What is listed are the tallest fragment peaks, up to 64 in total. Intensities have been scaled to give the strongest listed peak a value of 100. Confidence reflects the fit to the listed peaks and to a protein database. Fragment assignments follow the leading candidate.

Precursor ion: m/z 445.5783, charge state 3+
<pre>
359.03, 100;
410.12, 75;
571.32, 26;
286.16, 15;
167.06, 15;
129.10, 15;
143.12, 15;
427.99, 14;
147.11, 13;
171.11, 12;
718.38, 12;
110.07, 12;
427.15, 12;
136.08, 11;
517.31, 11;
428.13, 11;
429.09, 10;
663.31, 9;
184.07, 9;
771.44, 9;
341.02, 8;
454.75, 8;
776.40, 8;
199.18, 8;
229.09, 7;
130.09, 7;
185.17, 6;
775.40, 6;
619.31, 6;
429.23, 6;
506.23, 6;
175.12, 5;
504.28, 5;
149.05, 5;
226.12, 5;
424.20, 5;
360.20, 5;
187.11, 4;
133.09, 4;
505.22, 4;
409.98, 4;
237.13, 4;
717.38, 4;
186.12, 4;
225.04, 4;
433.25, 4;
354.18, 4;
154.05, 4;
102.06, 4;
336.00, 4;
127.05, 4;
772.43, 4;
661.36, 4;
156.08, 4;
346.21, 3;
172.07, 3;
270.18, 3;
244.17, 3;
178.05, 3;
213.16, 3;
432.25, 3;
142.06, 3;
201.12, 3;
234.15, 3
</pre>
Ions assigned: nothing assigned
First choice: unknown

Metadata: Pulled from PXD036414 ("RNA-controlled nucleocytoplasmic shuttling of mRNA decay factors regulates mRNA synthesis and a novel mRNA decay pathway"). Source species: Saccharomyces cerevisiae. Sample conditions: treatment: anti-FLAG pull-down (bait Xrn1-FLAG); extract: SDS-PAGE in-gel tryptic digest. The sample was digested using trypsin. MS/MS on Q Exactive, fragmentation by HCD.